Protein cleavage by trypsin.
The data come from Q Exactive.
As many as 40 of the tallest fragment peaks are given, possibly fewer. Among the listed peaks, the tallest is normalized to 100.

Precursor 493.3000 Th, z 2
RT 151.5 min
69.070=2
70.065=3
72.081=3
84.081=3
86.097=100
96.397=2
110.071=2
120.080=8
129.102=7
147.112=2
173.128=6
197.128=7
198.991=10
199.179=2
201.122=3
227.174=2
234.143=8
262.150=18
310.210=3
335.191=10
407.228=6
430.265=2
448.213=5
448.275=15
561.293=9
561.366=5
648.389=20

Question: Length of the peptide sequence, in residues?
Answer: 9 amino acid residues.

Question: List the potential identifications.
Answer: [Gln->pyro-Glu]-QLISILTSK - 99%

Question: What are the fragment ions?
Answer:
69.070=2 [?]
70.065=3 [?]
72.081=3 [?]
84.081=3 [K-NH3 immonium]
86.097=100 [L/I immonium]
96.397=2 [?]
110.071=2 [?]
120.080=8 [?]
129.102=7 [y1-H2O]
147.112=2 [y1]
173.128=6 [int IS-CO]
197.128=7 [a2]
198.991=10 [?]
199.179=2 [int LI-CO]
201.122=3 [int IS]
227.174=2 [int LI]
234.143=8 [y2]
262.150=18 [?]
310.210=3 [a3]
335.191=10 [y3]
407.228=6 [b4-H2O]
430.265=2 [y4-H2O]
448.213=5 [?]
448.275=15 [y4]
561.293=9 [?]
561.366=5 [?]
648.389=20 [y6]

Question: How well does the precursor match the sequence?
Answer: The m/z should be 493.3001 in theory, so the error is -0.1 ppm.

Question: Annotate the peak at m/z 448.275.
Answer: m/z 448.275 is identified as y4, representing the last 4 residues (LTSK), charge 1+.

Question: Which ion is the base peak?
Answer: m/z 86.097 is assigned as L/I immonium, that is, the immonium ion of leucine or isoleucine.